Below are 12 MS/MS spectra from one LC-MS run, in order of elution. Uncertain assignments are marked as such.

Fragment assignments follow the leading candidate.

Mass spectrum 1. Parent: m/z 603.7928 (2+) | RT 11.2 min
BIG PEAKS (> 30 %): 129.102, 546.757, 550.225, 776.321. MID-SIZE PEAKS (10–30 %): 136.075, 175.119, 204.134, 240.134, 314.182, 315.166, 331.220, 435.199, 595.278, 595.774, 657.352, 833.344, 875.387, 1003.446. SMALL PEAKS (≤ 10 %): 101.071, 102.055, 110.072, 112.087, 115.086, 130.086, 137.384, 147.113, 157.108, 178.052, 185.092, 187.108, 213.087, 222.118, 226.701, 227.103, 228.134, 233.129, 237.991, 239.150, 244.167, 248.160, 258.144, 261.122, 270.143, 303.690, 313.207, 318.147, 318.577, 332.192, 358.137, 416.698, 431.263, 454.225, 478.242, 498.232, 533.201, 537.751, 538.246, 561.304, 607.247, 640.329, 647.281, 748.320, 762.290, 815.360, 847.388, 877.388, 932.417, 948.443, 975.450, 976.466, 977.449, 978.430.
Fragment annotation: none
Top candidate: no reliable match

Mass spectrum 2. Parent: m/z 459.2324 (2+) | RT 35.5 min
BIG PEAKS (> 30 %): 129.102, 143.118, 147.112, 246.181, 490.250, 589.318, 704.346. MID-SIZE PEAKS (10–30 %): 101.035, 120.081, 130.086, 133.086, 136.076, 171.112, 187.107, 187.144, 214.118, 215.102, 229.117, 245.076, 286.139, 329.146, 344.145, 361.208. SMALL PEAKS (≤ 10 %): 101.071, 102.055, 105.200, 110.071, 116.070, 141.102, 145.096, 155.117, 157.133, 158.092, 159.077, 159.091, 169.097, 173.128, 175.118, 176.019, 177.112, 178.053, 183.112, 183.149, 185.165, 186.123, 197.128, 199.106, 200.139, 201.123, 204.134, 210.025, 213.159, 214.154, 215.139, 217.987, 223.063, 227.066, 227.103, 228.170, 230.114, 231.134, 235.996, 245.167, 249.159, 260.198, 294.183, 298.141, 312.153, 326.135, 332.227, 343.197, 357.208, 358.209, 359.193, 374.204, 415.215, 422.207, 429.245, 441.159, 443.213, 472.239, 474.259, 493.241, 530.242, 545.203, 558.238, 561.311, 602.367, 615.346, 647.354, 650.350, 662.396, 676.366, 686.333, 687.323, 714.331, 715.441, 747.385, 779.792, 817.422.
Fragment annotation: {"b1": 101.035, "immonium E": 102.055, "y1-H2O": 129.102, "y1-NH3": 130.086, "y1": 147.112, "a2": 186.123, "b2": 214.118, "y2-H2O": 228.170, "y2": 246.181, "internal-DVE-H2O": 326.135, "b3": 329.146, "y3-H2O": 343.197, "internal-DVE": 344.145, "y3": 361.208, "internal-VEDV": 443.213, "y4-H2O": 472.239, "y4": 490.250, "y5": 589.318, "y6-H2O": 686.333, "y6-NH3": 687.323, "y6": 704.346, "y7": 817.422}
Top candidate: (+43.01)-GLDVEDVK - probable, 85%
Explained intensity: 46% | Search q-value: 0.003

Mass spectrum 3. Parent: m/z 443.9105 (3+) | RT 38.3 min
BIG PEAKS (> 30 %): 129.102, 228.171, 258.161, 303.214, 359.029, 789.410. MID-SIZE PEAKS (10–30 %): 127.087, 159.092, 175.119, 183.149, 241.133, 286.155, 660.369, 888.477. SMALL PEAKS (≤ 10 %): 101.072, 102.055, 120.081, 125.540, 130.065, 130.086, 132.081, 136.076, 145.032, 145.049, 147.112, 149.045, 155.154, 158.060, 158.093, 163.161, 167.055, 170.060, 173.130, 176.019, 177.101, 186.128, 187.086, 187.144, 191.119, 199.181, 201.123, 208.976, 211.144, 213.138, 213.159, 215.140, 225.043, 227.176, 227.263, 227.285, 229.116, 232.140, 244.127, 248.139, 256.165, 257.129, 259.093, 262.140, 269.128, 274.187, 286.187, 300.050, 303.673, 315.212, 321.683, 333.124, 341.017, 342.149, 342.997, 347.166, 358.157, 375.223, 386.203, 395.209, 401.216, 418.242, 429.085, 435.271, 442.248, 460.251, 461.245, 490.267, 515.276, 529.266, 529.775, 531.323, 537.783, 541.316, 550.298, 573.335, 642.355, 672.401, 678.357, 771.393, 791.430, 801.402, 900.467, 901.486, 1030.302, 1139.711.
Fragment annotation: {"immonium E": 102.055, "a1": 129.102, "y1-NH3": 158.093, "immonium W": 159.092, "y1": 175.119, "internal-VE-CO": 201.123, "a2": 228.171, "internal-VE": 229.116, "internal-DK": 244.127, "b2": 256.165, "internal-VW-CO": 258.161, "internal-EE": 259.093, "internal-VW": 286.155, "y2-NH3": 286.187, "y2": 303.214, "y5-H2O²⁺": 321.683, "y6-H2O²⁺": 386.203, "y6²⁺": 395.209, "y3-NH3": 401.216, "y3": 418.242, "b3": 442.248, "y8-NH3²⁺": 529.266, "y4": 531.323, "y8²⁺": 537.783, "b4": 541.316, "y5-H2O": 642.355, "y5": 660.369, "y6-H2O": 771.393, "y6": 789.410, "y7": 888.477}
Top candidate: (+57.02)-VVWVEEIDKR - uncertain, 55%; alternatively (+57.02)-VVWVEELDKR - outside chance, 15%
Mass alone cannot separate the I and L versions.

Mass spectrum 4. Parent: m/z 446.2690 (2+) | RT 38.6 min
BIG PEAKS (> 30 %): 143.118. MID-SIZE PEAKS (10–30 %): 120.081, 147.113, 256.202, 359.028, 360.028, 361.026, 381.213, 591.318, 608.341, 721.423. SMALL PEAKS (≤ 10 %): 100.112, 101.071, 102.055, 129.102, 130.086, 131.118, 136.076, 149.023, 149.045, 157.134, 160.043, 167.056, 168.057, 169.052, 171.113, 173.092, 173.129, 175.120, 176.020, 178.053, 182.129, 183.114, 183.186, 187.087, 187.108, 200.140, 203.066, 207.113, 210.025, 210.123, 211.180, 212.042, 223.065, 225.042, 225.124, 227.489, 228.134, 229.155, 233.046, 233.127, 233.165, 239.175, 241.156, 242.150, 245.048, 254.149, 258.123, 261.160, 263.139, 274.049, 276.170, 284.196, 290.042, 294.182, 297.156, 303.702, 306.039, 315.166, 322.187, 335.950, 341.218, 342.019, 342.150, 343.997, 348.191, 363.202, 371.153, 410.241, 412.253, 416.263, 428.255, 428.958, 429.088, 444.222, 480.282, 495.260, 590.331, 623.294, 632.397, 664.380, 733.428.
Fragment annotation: {"immonium Q": 101.071, "immonium F": 120.081, "y1-H2O": 129.102, "y1-NH3": 130.086, "a1": 143.118, "y1": 147.113, "b1": 171.113, "internal-VS": 187.108, "internal-QV-CO": 200.140, "internal-QV": 228.134, "internal-LQ": 242.150, "a2": 256.202, "y2-H2O": 276.170, "b2": 284.196, "y2": 294.182, "internal-QVS-H2O": 297.156, "internal-QVS": 315.166, "internal-LQV": 341.218, "y3-H2O": 363.202, "y3": 381.213, "b3": 412.253, "y4": 480.282, "y5-H2O": 590.331, "y5-NH3": 591.318, "y5": 608.341, "y6": 721.423}
Top candidate: (+57.02)-ILQVSFK - probable, 85%
Explained intensity: 58% | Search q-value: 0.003 | Protein match: ELAV-like protein 1 (Elavl1, P70372)

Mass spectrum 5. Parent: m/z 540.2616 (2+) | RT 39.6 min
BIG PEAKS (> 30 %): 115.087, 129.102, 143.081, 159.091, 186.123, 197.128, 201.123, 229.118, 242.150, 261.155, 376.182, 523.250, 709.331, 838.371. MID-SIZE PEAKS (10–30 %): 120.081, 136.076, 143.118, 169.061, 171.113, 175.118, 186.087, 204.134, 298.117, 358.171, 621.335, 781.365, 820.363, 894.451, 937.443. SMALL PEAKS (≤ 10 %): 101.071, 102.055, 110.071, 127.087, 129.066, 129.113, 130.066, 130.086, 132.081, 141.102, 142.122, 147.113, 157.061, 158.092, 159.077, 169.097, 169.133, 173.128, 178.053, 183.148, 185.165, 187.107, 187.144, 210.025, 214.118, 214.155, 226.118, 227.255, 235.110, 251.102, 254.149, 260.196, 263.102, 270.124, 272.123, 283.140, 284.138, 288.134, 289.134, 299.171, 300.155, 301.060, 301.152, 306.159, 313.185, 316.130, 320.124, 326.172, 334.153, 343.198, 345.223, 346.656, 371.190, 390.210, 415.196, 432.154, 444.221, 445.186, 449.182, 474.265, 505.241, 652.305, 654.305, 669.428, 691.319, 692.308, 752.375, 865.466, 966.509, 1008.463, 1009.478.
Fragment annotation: {"immonium E": 102.055, "a2": 115.087, "immonium F": 120.081, "y1-H2O": 129.102, "y1-NH3": 130.086, "b2": 143.081, "internal-AV-CO": 143.118, "y1": 147.113, "immonium W": 159.091, "internal-AV": 171.113, "y2-H2O": 186.123, "y2-NH3": 187.107, "internal-VE-CO": 201.123, "y2": 204.134, "a3": 214.155, "internal-VE": 229.118, "b3": 242.150, "internal-EW-CO": 288.134, "internal-EW-H2O": 298.117, "internal-AVE": 300.155, "internal-WF-CO": 306.159, "internal-EW": 316.130, "internal-FD(+57.02)": 320.124, "internal-WF": 334.153, "a4": 343.198, "y5-NH3²⁺": 346.656, "y3-H2O": 358.171, "b4": 371.190, "y3": 376.182, "internal-VEW": 415.196, "y4-H2O": 505.241, "y4": 523.250, "y5-H2O": 691.319, "y5-NH3": 692.308, "y5": 709.331, "y6-H2O": 820.363, "y6": 838.371, "y7": 937.443}
Top candidate: AAVEWFD(+57.02)GK - favoured, 70%

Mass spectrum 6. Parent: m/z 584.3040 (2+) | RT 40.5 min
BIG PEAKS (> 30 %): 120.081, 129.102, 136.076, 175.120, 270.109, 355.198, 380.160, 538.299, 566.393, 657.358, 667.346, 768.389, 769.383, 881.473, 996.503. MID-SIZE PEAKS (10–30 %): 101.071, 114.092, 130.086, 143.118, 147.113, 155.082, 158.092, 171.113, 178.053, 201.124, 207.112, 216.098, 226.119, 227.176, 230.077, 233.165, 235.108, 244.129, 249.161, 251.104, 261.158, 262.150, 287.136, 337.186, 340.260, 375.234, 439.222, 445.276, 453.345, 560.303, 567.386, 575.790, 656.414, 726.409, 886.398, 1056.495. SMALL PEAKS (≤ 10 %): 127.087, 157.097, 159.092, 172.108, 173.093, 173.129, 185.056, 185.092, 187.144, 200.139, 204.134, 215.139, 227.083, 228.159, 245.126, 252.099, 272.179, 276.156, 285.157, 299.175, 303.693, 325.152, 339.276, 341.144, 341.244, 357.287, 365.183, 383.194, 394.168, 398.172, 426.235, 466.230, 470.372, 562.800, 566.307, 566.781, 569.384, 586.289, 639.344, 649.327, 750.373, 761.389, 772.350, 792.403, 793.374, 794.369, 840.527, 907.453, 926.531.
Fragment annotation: {"immonium Y": 136.076, "y1-NH3": 158.092, "b1": 172.108, "y1": 175.120, "y2-NH3": 245.126, "y2": 262.150, "b2-NH3": 270.109, "b2": 287.136, "y3": 375.234, "b3-NH3": 383.194, "y4": 538.299, "precursor-NH3²⁺": 575.790, "y5-H2O": 649.327, "y5": 667.346, "y6-H2O": 750.373, "y6": 768.389, "b6": 793.374, "y7": 881.473, "y8": 996.503}
Top candidate: (+43.01)-KDLTEYLSR - probable, 90%
Explained intensity: 34% | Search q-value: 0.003 | Protein match: Heterogeneous nuclear ribonucleoprotein D-like (Hnrnpdl, Q9Z130)

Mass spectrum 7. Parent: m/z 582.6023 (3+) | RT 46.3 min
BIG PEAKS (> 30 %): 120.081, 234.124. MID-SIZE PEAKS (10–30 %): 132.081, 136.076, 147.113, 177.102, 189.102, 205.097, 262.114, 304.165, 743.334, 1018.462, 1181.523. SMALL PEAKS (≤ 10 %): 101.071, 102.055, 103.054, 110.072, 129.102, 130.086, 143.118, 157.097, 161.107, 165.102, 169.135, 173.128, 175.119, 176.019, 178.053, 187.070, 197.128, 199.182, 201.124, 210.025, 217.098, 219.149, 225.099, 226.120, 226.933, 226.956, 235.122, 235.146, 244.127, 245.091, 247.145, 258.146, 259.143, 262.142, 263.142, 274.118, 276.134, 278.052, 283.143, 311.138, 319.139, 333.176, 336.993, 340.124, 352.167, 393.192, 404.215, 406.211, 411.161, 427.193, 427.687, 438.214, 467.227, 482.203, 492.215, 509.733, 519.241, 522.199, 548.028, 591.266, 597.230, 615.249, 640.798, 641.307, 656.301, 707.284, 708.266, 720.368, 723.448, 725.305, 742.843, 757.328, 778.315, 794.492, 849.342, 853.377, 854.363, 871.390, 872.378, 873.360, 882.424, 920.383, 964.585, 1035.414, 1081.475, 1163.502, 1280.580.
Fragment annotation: {"immonium Q": 101.071, "immonium H": 110.072, "immonium F": 120.081, "y1-H2O": 129.102, "y1-NH3": 130.086, "immonium Y": 136.076, "y1": 147.113, "internal-FG-CO": 177.102, "internal-DA": 187.070, "internal-FG": 205.097, "internal-FV-CO": 219.149, "internal-SH": 225.099, "a2": 234.124, "y2-H2O": 244.127, "internal-FV": 247.145, "y2": 262.142, "internal-FQ": 276.134, "internal-YF-CO": 283.143, "internal-GFV": 304.165, "internal-YF": 311.138, "b3": 319.139, "y3": 333.176, "internal-SHD": 340.124, "internal-FGF": 352.167, "y4": 404.215, "internal-SHDA": 411.161, "y8-H2O²⁺": 427.193, "y8-NH3²⁺": 427.687, "internal-GFVY": 467.227, "y9²⁺": 509.733, "y5": 519.241, "y10²⁺": 591.266, "y11²⁺": 640.798, "y6": 656.301, "y7": 743.334, "y8-H2O": 853.377, "y8-NH3": 854.363, "y8": 871.390, "y9": 1018.462, "y10-H2O": 1163.502, "y10": 1181.523, "y11": 1280.580}
Top candidate: (+57.02)-GFGFVYFQSHDAADK - favoured, 65%

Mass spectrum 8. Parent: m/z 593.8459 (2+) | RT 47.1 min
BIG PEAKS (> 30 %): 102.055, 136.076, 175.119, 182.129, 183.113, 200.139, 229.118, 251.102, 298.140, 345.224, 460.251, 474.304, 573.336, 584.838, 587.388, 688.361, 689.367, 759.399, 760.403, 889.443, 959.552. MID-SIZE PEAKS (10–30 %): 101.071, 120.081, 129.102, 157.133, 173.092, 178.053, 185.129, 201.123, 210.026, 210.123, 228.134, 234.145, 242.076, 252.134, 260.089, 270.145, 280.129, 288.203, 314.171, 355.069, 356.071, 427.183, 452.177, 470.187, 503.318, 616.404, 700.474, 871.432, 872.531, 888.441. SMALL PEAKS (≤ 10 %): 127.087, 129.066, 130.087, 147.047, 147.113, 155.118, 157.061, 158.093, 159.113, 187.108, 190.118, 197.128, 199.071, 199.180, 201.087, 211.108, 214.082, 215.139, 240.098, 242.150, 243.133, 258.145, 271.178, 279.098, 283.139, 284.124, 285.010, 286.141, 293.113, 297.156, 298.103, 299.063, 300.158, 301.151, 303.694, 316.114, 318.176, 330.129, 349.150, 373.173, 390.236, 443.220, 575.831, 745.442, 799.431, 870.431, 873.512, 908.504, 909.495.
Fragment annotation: {"a1": 101.071, "y1-NH3": 158.093, "y1": 175.119, "a2": 200.139, "b2-H2O": 210.123, "b2-NH3": 211.108, "b2": 228.134, "y2-NH3": 271.178, "y2": 288.203, "b3-H2O": 297.156, "b3-NH3": 298.140, "internal-SD(+57.02)L": 373.173, "b4-NH3": 470.187, "y4": 474.304, "precursor-H2O²⁺": 584.838, "y5": 587.388, "y6": 700.474, "y8": 959.552}
Top candidate: QVSD(+57.02)LISVLR - favoured, 75%

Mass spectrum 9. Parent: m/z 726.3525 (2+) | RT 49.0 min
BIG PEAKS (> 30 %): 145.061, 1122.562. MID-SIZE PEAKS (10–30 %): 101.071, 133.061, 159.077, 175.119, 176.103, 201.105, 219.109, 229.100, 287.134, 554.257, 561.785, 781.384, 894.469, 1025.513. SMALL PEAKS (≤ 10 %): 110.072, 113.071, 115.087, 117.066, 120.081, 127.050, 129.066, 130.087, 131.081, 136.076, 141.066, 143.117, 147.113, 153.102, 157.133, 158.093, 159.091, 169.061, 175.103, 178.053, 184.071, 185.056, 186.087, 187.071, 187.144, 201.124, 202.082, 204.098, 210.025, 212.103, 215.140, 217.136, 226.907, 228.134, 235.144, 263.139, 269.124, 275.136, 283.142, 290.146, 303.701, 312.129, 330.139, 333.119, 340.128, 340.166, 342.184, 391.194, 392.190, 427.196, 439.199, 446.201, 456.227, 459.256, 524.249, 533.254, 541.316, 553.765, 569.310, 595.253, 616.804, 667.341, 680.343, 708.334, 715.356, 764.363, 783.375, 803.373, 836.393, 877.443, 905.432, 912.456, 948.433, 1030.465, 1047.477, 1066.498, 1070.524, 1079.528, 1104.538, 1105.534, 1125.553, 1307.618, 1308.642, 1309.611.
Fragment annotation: {"immonium Q": 101.071, "a1": 117.066, "immonium Y": 136.076, "b1": 145.061, "y1-NH3": 158.093, "y1": 175.119, "b2-H2O": 184.071, "internal-GQ": 186.087, "internal-PM-CO": 201.105, "b2": 202.082, "internal-IN": 228.134, "internal-PM": 229.100, "internal-GQP": 283.142, "y2": 290.146, "b3-H2O": 312.129, "b3": 330.139, "internal-PMI": 342.184, "y3": 391.194, "b4": 427.196, "internal-PMIN": 456.227, "y4": 554.257, "y9²⁺": 561.785, "internal-PMINL": 569.310, "y10-H2O²⁺": 616.804, "y5": 667.341, "y6-NH3": 764.363, "y6": 781.384, "y7-NH3": 877.443, "y7": 894.469, "y8": 1025.513, "y9-NH3": 1105.534, "y9": 1122.562}
Top candidate: (+43.01)-TGQPMINLYTDR - probable, 90%
Explained intensity: 61% | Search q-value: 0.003

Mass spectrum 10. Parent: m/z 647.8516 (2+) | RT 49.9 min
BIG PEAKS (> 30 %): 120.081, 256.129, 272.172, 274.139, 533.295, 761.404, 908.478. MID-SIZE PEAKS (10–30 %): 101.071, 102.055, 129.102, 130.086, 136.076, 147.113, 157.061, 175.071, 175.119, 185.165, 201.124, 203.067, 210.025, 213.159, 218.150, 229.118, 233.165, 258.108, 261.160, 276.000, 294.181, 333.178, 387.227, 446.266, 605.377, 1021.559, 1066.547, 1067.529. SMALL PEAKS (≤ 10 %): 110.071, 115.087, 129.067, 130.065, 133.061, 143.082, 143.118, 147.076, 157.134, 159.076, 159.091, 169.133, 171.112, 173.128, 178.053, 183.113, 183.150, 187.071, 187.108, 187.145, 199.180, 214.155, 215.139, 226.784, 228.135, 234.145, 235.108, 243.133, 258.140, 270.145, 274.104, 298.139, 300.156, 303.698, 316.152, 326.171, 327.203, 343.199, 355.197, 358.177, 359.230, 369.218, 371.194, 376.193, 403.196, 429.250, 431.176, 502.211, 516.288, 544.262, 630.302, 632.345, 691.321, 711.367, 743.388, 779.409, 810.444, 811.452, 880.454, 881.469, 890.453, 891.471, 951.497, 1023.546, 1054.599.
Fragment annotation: {"immonium F": 120.081, "y1-H2O": 129.102, "y1-NH3": 130.086, "a2": 147.076, "y1": 147.113, "b2-H2O": 157.061, "internal-DA-CO": 159.076, "b2": 175.071, "internal-VL-CO": 185.165, "internal-DA": 187.071, "internal-SV": 187.108, "y2-NH3": 201.124, "internal-N(+0.98)S": 203.067, "internal-VL": 213.159, "y2": 218.150, "internal-LN(+0.98)": 229.118, "internal-LF-CO": 233.165, "b3-H2O": 256.129, "internal-LF": 261.160, "b3": 274.139, "internal-LDA": 300.156, "y3-NH3": 316.152, "y3": 333.178, "a4": 359.230, "b4-H2O": 369.218, "b4": 387.227, "internal-N(+0.98)SLD": 431.176, "y4": 446.266, "b5-H2O": 516.288, "y5": 533.295, "y6-H2O": 630.302, "y7-H2O": 743.388, "y7": 761.404, "y8-H2O": 890.453, "y8": 908.478, "y9": 1021.559}
Top candidate: SSVLFLN(+0.98)SLDAK - probable, 90%
Explained intensity: 60% | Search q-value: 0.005 | Protein match: DnaJ homolog subfamily C member 10 (Dnajc10, Q9DC23)

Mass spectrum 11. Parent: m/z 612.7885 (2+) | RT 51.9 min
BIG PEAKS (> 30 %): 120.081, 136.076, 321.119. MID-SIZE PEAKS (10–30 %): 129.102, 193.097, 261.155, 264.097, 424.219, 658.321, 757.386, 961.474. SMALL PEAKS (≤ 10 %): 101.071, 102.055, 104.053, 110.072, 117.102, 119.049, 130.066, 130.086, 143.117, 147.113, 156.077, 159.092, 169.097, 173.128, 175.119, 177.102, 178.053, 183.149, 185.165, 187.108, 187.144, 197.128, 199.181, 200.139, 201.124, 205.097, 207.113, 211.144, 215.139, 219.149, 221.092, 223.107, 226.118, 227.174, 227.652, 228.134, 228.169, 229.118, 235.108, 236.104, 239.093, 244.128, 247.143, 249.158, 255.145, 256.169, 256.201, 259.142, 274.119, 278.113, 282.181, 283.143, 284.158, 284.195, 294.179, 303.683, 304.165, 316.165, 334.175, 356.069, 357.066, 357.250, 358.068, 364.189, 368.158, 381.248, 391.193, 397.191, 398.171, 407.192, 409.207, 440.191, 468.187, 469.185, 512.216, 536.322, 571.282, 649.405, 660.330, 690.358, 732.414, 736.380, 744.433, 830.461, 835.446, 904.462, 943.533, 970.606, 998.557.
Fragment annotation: {"immonium F": 120.081, "y1-H2O": 129.102, "y1-NH3": 130.086, "immonium Y": 136.076, "y1": 147.113, "internal-VS-H2O": 169.097, "internal-GF-CO": 177.102, "internal-VS": 187.108, "internal-YG-CO": 193.097, "internal-GF": 205.097, "internal-SF-CO": 207.113, "internal-FV-CO": 219.149, "internal-YG": 221.092, "internal-SF": 235.108, "a2": 236.104, "y2-NH3": 244.128, "internal-FV": 247.143, "y2": 261.155, "b2": 264.097, "internal-YN": 278.113, "internal-GFV": 304.165, "internal-FVS-H2O": 316.165, "b3": 321.119, "internal-FVS": 334.175, "internal-YGF": 368.158, "internal-SFY": 398.171, "y3-NH3": 407.192, "y3": 424.219, "a4": 440.191, "b4": 468.187, "internal-SFYN": 512.216, "y4": 571.282, "y5": 658.321, "y6": 757.386, "y7": 904.462, "y8": 961.474}
Top candidate: (+43.01)-GYGFVSFYNK - probable, 90%
Explained intensity: 69% | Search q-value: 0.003 | Protein match: Nucleolysin TIAR (Tial1, P70318)

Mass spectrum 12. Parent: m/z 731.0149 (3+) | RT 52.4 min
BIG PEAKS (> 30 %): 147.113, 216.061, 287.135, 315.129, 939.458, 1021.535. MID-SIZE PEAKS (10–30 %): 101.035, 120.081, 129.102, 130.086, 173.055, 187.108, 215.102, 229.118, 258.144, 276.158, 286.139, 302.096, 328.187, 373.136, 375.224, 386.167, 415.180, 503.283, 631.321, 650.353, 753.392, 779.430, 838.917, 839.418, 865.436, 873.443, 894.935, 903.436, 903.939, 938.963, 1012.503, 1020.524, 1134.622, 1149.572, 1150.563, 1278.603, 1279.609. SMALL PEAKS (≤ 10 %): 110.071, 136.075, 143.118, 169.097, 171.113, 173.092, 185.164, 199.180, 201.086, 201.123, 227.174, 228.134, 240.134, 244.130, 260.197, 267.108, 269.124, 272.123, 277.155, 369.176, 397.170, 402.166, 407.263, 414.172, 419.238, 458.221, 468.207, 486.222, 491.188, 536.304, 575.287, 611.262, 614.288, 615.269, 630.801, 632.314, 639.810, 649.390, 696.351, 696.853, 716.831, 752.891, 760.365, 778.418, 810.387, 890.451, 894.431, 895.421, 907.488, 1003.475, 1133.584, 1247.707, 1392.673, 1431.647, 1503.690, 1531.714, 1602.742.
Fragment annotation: {"b1": 101.035, "immonium H": 110.071, "immonium F": 120.081, "y1-H2O": 129.102, "y1-NH3": 130.086, "internal-VA-CO": 143.118, "y1": 147.113, "internal-VA": 171.113, "internal-GD": 173.055, "internal-AE-CO": 173.092, "internal-DV-CO": 187.108, "internal-LI-CO": 199.180, "internal-AE": 201.086, "internal-DL-CO": 201.123, "internal-DV": 215.102, "b2": 216.061, "internal-LI": 227.174, "internal-GAV": 228.134, "internal-DL": 229.118, "y2-H2O": 258.144, "internal-EH": 267.108, "y2": 276.158, "internal-DVA": 286.139, "a3": 287.135, "internal-EGD": 302.096, "b3": 315.129, "internal-AEGD": 373.136, "y3": 375.224, "b4": 386.167, "internal-DVAE": 415.180, "y5": 503.283, "y10²⁺": 575.287, "y11-H2O²⁺": 630.801, "y11²⁺": 639.810, "y6": 650.353, "y12²⁺": 696.351, "y12²⁺ M+1": 696.853, "y13²⁺": 752.891, "y13²⁺ M+1": 753.392, "y7": 778.418, "y15²⁺": 838.917, "y15²⁺ M+1": 839.418, "y8": 865.436, "y16-H2O²⁺": 894.431, "y16-NH3²⁺": 894.935, "b9-H2O": 895.421, "y16²⁺": 903.436, "y17²⁺": 938.963, "y9": 1012.503, "y10": 1149.572, "y11": 1278.603, "y11 M+1": 1279.609}
Top candidate: (+43.01)-GDVAEGDLIEHFSQFGAVEK - probable, 90%
Explained intensity: 66% | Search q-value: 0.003 | Protein match: Heterogeneous nuclear ribonucleoprotein A0 (Hnrnpa0, Q9CX86)

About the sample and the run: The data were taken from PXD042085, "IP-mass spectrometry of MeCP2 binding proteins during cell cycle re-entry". Sample from Mus musculus. The study looks for ubiquitination-system proteins that bind MeCP2 as mouse fibroblasts re-enter the cell cycle. Cells were serum-starved for 36 hours, then stimulated with serum for 3 or 9 hours, and MeCP2 was immunoprecipitated, with IgG as the negative control, before mass spectrometry. The sample: strain: NIH3T3; material: cells; time: 9 hours. Proteins were proteolysed with trypsin. The spectra were recorded on Q Exactive.